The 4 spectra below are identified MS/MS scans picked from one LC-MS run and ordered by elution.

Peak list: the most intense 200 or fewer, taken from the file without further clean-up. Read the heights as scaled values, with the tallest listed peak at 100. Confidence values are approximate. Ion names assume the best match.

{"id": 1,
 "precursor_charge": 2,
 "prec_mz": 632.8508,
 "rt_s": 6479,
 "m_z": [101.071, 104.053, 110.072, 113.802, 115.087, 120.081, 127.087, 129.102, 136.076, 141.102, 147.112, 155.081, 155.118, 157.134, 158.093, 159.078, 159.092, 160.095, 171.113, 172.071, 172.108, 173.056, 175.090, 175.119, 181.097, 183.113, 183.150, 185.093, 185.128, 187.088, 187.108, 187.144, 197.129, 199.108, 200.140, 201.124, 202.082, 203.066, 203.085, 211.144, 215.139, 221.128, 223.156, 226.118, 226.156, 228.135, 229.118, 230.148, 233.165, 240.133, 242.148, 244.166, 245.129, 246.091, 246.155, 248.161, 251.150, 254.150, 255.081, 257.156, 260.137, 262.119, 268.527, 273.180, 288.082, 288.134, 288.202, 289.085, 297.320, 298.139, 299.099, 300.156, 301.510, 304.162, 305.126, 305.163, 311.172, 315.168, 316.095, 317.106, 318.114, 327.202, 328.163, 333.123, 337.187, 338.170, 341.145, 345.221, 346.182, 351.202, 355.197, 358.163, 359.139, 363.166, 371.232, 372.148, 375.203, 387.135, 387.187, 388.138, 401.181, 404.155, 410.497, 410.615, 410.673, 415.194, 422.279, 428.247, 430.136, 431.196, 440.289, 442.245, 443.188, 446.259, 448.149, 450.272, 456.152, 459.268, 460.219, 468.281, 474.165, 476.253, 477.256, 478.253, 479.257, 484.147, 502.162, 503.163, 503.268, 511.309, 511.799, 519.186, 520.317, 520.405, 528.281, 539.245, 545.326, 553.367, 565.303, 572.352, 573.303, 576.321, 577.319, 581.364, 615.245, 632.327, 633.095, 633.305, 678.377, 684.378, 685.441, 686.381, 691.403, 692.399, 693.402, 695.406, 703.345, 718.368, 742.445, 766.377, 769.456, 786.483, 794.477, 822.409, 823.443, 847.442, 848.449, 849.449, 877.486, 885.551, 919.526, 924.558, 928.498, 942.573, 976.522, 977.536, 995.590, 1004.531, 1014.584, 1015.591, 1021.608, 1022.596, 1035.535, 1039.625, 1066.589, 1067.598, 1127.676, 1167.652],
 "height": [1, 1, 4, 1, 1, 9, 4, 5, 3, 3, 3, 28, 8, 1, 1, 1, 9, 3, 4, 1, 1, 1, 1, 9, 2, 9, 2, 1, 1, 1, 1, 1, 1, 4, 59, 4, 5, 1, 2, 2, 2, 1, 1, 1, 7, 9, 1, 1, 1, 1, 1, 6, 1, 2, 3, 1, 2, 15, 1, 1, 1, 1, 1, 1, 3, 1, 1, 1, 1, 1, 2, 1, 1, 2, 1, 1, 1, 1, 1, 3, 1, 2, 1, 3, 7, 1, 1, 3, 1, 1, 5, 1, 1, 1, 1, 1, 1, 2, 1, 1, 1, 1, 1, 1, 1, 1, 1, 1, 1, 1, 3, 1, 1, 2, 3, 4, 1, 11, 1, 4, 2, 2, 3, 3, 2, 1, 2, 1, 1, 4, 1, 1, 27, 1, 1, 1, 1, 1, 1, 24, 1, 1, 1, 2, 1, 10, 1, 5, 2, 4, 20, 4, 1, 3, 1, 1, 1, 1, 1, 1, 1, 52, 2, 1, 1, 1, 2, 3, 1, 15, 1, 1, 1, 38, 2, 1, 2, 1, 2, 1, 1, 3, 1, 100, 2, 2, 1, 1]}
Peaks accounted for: 147.112: y1 +K, 244.166: y2 +P, 446.259: y4 +TT, 545.326: y5 +V, 692.399: y6 +F, 919.526: y8 +NI, 1066.589: y9 +F, 1167.652: y10 +T, 199.108: b2 +PT, 346.182: b3 +F, 460.219: b4 +N, 573.303: b5 +I, 129.102: y1-H2O, 226.156: y2-H2O, 327.202: y3-H2O, 428.247: y4-H2O, 181.097: b2-H2O, 328.163: b3-H2O, 443.188: b4-NH3, 703.345: b6-NH3, 171.113: a2, 120.081: imm. F, 693.402: y6 iso1, 1067.598: y9 iso1
Proposed sequence: PTFNIFVTTPK
Certainty: 0.90
Intensity explained: 8%; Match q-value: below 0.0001; From protein: L-dopachrome isomerase (DPMN_014726, A0A9D4S3R0); Observed mass: 1263.687 Da
Likely interfering peptide: DLWYPQIGNR (2+, m/z 631.32): 175.119: y1, 229.118: b2, 415.194: b3, 459.268: y4, 684.378: y6, 847.442: y7

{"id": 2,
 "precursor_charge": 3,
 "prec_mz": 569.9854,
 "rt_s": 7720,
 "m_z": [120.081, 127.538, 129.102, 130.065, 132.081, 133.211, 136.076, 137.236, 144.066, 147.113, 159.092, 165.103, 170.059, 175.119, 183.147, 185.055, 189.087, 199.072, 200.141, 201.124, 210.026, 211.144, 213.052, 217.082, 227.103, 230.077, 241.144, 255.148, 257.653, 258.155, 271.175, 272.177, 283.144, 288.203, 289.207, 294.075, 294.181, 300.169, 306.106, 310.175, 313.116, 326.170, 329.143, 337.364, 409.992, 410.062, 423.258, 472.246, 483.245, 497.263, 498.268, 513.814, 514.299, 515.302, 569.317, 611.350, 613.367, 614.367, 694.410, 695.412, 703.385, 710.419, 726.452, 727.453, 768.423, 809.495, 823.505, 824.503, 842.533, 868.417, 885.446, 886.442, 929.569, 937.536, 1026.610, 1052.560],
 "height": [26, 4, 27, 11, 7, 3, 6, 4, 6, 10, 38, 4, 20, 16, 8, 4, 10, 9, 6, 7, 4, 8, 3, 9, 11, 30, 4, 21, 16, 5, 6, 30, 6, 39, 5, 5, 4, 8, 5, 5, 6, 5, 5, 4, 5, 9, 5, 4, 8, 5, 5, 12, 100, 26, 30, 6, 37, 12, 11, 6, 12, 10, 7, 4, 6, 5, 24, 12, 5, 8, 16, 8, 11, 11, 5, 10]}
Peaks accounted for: 175.119: y1 +R, 288.203: y2 +L, 514.299: y4 +PE, 257.653: y4++, 613.367: y5 +V, 726.452: y6 +L, 823.505: y7 +P, 937.536: y8 +N, 300.169: b2 +WL, 885.446: b7, 271.175: y2-NH3, 868.417: b7-NH3, 483.245: b8-NH3++, 272.177: a2, 183.147: internal PL-CO, 211.144: internal PL, 227.103: internal PE, 230.077: internal DN, 326.170: internal VPE, 159.092: imm. W, 258.155: y4++ iso1, 289.207: y2 iso1, 515.302: y4 iso1, 614.367: y5 iso1, 727.453: y6 iso1, 824.503: y7 iso1, 886.442: b7 iso1
Proposed sequence: WLDLKDNPLVPELR
Certainty: 0.99
Intensity explained: 55%; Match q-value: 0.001; From protein: Uncharacterized protein (DPMN_113002, A0A9D4KGP5); Observed mass: 1706.934 Da

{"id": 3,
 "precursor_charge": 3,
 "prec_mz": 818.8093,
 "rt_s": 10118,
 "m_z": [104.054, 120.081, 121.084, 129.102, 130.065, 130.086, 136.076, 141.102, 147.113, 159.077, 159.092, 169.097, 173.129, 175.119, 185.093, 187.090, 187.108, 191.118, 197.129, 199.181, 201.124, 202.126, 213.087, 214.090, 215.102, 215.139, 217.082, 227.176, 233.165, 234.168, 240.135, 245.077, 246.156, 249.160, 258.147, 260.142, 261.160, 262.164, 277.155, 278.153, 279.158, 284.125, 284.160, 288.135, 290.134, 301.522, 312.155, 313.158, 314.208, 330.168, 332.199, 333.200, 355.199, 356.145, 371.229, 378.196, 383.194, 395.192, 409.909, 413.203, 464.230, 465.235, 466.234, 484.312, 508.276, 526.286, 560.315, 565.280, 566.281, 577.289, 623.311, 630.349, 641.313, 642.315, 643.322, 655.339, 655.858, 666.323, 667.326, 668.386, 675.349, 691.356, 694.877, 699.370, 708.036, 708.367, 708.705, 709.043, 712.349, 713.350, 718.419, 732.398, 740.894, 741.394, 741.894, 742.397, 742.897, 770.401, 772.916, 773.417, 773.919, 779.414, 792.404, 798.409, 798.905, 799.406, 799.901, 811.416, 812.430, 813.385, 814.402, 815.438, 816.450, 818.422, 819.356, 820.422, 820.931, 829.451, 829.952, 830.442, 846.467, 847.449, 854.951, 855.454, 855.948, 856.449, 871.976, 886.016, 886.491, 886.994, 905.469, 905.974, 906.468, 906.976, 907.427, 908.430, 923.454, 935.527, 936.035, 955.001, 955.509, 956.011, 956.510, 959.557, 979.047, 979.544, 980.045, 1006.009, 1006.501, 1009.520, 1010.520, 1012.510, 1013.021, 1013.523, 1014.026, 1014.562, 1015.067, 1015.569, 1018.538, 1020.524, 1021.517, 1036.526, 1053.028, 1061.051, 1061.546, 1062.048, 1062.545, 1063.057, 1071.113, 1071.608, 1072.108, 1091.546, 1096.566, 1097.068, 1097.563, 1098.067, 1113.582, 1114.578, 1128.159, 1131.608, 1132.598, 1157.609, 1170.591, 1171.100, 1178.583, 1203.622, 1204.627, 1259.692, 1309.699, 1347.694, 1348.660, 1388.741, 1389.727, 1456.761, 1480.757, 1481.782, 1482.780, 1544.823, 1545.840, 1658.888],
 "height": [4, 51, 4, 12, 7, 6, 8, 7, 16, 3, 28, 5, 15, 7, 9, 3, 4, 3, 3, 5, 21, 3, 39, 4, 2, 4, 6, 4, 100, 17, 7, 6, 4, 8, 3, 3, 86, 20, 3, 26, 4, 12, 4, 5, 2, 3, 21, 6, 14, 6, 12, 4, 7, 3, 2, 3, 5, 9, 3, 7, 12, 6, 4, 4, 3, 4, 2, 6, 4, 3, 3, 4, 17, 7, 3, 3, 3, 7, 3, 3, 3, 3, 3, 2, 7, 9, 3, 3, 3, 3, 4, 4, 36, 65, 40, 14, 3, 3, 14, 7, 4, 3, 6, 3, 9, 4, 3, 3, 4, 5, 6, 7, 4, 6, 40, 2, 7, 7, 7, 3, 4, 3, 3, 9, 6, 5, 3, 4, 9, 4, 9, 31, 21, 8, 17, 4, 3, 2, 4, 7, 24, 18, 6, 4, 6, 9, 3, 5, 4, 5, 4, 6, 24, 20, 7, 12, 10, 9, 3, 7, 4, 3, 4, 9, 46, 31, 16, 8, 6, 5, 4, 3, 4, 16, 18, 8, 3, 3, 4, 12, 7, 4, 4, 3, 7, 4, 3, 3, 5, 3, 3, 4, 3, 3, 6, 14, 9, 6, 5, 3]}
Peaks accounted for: 175.119: y1 +R, 718.419: y6, 846.467: y7 +Q, 959.557: y8 +L, 1131.608: y10 +GD, 1259.692: y11 +K, 630.349: y11++, 1388.741: y12 +E, 694.877: y12++, 1544.823: y14 +GV, 772.916: y14++, 829.451: y15++ +L, 886.016: y16++ +L, 935.527: y17++ +V, 979.047: y18++ +S, 1014.562: y19++ +A, 1071.113: y20++ +I, 201.124: b2 +SL, 314.208: b3 +L, 1113.582: y10-H2O, 1114.578: y10-NH3, 820.931: y15-NH3++, 173.129: a2, 202.126: b2 iso1, 773.417: y14++ iso1, 773.919: y14++ iso2, 829.952: y15++ iso1, 936.035: y17++ iso1, 979.544: y18++ iso1, 980.045: y18++ iso2, 1015.067: y19++ iso1, 1015.569: y19++ iso2, 1071.608: y20++ iso1, 1072.108: y20++ iso2
Proposed sequence: SLLIASVLLGVEKGDLQESLITR
Certainty: 0.90
Intensity explained: 13%; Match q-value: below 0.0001; From protein: Unconventional myosin-VI (DPMN_128365, A0A9D4JXB7); Observed mass: 2453.406 Da

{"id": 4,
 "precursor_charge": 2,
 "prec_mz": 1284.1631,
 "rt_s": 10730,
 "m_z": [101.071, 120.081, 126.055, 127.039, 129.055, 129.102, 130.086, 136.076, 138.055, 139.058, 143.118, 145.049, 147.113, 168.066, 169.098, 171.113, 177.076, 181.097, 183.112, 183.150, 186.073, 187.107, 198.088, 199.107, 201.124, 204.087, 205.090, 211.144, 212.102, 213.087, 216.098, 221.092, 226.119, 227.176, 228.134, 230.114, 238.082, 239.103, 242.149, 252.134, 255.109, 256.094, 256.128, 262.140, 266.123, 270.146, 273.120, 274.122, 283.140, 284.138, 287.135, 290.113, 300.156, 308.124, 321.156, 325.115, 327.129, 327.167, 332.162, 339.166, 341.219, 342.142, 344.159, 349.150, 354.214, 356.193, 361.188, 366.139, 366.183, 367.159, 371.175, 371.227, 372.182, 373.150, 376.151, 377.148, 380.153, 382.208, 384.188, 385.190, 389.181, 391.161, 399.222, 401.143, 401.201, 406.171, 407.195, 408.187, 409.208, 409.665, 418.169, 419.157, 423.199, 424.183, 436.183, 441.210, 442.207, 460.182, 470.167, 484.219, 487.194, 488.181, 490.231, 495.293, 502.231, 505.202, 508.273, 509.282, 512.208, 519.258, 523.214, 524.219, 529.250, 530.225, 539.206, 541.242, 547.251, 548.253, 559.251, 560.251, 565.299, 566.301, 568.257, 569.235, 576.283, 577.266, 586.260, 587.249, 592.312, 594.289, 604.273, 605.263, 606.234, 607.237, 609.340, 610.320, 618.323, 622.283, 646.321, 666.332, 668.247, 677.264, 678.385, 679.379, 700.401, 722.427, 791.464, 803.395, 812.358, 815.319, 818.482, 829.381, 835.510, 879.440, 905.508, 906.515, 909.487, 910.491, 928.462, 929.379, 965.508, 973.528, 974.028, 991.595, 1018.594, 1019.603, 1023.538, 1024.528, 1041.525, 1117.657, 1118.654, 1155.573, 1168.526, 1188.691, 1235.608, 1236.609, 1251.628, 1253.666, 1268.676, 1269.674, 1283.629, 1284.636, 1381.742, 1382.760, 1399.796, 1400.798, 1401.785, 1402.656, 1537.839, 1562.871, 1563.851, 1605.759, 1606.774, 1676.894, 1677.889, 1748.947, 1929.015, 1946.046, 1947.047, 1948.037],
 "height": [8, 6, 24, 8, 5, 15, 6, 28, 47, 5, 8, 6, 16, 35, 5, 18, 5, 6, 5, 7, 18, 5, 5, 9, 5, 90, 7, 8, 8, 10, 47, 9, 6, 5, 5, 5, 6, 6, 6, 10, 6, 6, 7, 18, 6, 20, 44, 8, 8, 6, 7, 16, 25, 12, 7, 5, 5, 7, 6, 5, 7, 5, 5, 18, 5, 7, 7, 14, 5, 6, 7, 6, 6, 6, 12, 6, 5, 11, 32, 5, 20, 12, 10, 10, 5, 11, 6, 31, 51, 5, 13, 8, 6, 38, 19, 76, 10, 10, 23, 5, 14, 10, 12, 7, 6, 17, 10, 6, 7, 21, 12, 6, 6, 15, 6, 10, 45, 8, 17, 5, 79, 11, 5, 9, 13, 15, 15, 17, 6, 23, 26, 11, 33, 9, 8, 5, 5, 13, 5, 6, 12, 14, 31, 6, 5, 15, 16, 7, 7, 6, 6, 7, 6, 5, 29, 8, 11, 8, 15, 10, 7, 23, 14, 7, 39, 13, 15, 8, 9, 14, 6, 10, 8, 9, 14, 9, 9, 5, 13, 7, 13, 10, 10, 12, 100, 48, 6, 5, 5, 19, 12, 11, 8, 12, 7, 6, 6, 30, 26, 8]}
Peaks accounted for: 147.113: y1 +K, 262.140: y2 +D, 409.208: y3 +F, 508.273: y4 +V, 565.299: y5 +G, 678.385: y6 +I, 791.464: y7 +L, 905.508: y8 +N, 1018.594: y9 +L, 1117.657: y10 +V, 1188.691: y11 +A, 1399.796: y13 +PN, 700.401: y13++, 1562.871: y14 +Y, 1676.894: y15 +N, 1946.046: y18 +PTA, 973.528: y18++, 216.098: b2 +SQ, 273.120: b3 +G, 436.183: b4 +Y, 523.214: b5 +S, 622.283: b6 +V, 1168.526: b11, 129.102: y1-H2O, 130.086: y1-NH3, 1382.760: y13-NH3, 1929.015: y18-NH3, 198.088: b2-H2O, 255.109: b3-H2O, 256.094: b3-NH3, 418.169: b4-H2O, 419.157: b4-NH3, 505.202: b5-H2O, 604.273: b6-H2O, 605.263: b6-NH3, 408.187: a4, 594.289: a6, 252.134: internal PTA-H2O, 270.146: internal PTA, 283.140: internal PNA, 287.135: internal TAN, 290.113: internal GYS-H2O, 308.124: internal GYS, 341.219: internal LNL, 349.150: internal QGY, 382.208: internal PNAV, 384.188: internal PTAN, 407.195: internal GYSV, 495.293: internal PNAVL, 547.251: internal PTANY, 609.340: internal PNAVLN, 101.071: imm. Q, 120.081: imm. F, 136.076: imm. Y, 274.122: b3 iso1, 385.190: internal PTAN iso1, 524.219: b5 iso1, 548.253: internal PTANY iso1, 566.301: y5 iso1, 906.515: y8 iso1, 974.028: y18++ iso1, 1019.603: y9 iso1, 1118.654: y10 iso1, 1400.798: y13 iso1, 1677.889: y15 iso1, 1947.047: y18 iso1, 1948.037: y18 iso2
Proposed sequence: SQGYSVPTANYPNAVLNLIGVFDK
Certainty: 0.99
Intensity explained: 47%; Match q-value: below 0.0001; From protein: NAD-dependent epimerase/dehydratase domain-containing protein (DPMN_002279, A0A9D4MJU6); Observed mass: 2566.312 Da

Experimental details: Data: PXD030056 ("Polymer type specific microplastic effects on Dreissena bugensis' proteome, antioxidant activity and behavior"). This sample is of Dreissena rostriformis bugensis origin. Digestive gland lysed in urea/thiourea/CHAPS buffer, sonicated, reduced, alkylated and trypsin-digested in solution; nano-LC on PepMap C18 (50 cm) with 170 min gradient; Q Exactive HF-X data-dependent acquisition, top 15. Recorded for this sample: material: digestive gland. Cleaved with trypsin. These spectra were measured on Q Exactive HF-X.